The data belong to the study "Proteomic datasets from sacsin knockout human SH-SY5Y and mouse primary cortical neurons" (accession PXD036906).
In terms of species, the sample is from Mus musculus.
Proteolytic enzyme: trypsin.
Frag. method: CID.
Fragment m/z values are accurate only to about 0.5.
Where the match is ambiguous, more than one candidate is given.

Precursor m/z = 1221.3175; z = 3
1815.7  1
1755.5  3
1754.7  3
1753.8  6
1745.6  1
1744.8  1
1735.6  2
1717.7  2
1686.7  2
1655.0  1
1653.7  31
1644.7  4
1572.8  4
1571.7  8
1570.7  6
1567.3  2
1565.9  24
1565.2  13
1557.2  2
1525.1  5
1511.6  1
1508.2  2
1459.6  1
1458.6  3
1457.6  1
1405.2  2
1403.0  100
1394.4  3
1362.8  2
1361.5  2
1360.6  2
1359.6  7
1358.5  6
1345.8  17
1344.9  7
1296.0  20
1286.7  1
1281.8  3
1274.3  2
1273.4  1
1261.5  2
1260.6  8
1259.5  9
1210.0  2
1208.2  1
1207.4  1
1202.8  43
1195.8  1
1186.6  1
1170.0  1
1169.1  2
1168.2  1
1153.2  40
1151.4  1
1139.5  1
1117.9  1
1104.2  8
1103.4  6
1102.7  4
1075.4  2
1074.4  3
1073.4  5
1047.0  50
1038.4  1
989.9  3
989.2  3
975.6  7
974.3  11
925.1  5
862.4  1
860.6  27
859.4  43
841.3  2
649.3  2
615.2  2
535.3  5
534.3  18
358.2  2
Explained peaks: 534.3 [y3], 859.4 [y6], 974.3 [y7], 1073.4 [y8], 1259.5 [y9], 1358.5 [y10], 1570.7 [y12], 1103.4 [b15++], 1344.9 [b19++], 1565.2 [b23++], 841.3 [y6-H2O], 535.3 [y3 M+1], 1074.4 [y8 M+1], 1260.6 [y9 M+1]
Proposed peptide: (+229.16)-QPC(+57.02)PSQYSAIK(+229.16)EEDLVVWVDPLDGTK(+229.16) - 99%
Elemental formula: C156[13C]12H264N35[15N]3O50S | Calculated mass: 3660.9318 Da | Intensity explained: 23% | Cleavages seen: 8 of 25 | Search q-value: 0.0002 | Precursor neutral mass: 3660.931 Da | Order not shown by the fragments: Q1-D14, P21-D23, G24-K26